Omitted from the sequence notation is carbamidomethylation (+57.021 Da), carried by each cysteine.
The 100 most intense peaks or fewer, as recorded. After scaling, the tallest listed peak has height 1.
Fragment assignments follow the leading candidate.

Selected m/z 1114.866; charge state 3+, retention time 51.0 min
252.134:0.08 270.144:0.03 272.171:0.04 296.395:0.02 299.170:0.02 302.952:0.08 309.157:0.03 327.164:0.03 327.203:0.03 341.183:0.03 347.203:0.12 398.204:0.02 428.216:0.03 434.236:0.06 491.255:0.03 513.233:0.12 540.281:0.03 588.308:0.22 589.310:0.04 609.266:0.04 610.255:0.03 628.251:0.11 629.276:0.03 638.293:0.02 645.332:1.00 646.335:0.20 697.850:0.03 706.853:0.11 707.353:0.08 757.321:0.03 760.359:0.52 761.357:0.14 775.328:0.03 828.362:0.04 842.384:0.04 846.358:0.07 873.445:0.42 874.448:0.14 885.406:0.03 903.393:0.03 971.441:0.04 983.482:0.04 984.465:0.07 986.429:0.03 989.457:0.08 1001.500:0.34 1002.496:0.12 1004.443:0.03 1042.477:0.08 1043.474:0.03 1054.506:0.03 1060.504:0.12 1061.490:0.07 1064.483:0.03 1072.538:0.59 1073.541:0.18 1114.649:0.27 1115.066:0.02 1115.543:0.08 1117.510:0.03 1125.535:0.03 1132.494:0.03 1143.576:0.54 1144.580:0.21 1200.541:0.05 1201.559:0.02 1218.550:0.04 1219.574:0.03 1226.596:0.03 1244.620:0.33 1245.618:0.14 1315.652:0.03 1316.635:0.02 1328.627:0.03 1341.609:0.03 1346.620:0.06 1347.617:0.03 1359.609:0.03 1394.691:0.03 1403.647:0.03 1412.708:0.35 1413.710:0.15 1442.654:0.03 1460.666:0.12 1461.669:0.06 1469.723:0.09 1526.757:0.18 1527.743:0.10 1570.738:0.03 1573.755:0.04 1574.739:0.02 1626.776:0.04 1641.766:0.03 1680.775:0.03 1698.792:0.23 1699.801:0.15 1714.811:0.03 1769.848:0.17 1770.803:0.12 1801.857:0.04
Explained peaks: y7 at 645.332, y11 at 1072.538, y12 at 1143.576, y8 at 760.359, y9 at 873.445, y15 at 1412.708, y10 at 1001.500, y13 at 1244.620, y19 at 1698.792, y6 at 588.308, y12 isotope at 1144.580, y7 isotope at 646.335, y17 at 1526.757, y11 isotope at 1073.541, y20 at 1769.848, y15 isotope at 1413.710, y19 isotope at 1699.801, y13 isotope at 1245.618, y9 isotope at 874.448, y8 isotope at 761.357, b11 at 1060.504, y3 at 347.203, b17 at 1460.666, y10 isotope at 1002.496, internal PTGAAD at 513.233, y15^2 at 706.853, y16 at 1469.723, b10 at 989.457, b11-H2O at 1042.477, internal PAT-H2O at 252.134, y15^2 isotope at 707.353, y10-NH3 at 984.465, b17 isotope at 1461.669, y4 at 434.236, b15 at 1346.620, b13-H2O at 1200.541, b10-H2O at 971.441, y6 isotope at 589.310, y10-H2O at 983.482, b9 at 842.384, b13 at 1218.550, b19-H2O at 1626.776, b18 at 1573.755, b15 isotope at 1347.617, b12 at 1117.510, y18 at 1641.766, b16 at 1403.647, y25-NH3^2 at 1054.506, internal PTGA at 327.164, y14 at 1315.652, b11-H2O isotope at 1043.474, y20^2 at 885.406, b17-H2O at 1442.654, y9-H2O^2 at 428.216, internal PATA at 341.183, y15-H2O at 1394.691, y5 at 491.255, internal PATAAQ at 540.281, internal PAT at 270.144, b15-H2O at 1328.627, y15-H2O^2 at 697.850, y19-H2O at 1680.775, y13-H2O at 1226.596, internal AGGI at 299.170, internal PTGAA at 398.204
Candidate: ITPTGAADDFAGTGAGGIAGDGGPATAAQLDGPGSTAR (confident, 99%)
Chemical formula: C139H220N42O54
Intensity explained: 83%
Observed mass: 3341.576 Da
Residues the ladder does not order: I1-D9, G14-A15, T36-R38

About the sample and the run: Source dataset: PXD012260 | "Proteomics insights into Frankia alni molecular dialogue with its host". Organism(s): Frankia alni ACN14a. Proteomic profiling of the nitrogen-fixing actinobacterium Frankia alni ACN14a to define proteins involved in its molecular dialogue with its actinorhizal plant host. Recorded for this sample: strain: ACN14a. Digestion was done with trypsin. Acquisition was done on Q Exactive.